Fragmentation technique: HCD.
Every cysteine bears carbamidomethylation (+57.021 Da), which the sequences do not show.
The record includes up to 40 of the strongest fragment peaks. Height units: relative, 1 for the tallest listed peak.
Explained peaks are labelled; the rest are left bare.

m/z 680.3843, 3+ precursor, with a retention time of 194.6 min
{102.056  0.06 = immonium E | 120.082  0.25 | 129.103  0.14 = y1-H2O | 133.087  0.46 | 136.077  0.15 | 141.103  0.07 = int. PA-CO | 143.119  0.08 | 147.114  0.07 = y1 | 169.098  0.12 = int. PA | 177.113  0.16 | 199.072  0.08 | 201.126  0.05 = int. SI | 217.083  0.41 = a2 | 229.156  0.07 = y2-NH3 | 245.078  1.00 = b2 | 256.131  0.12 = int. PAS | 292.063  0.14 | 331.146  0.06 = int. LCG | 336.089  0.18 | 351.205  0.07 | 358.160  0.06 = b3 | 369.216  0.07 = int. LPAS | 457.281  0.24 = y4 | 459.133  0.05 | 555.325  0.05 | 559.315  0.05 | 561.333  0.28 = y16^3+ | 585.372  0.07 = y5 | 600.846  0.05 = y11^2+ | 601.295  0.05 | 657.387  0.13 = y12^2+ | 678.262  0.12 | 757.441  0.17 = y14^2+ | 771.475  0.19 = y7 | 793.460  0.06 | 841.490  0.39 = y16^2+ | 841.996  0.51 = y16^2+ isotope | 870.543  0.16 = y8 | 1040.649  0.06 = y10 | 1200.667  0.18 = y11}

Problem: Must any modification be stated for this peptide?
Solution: None.

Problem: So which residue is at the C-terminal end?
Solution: Residue: lysine (K).

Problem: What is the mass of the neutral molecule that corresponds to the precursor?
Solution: Result 2038.131 Da; calc: (m/z − 1.00728) × 3.

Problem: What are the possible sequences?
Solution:
#1 DELPASILCGIVSVKPNVK 99%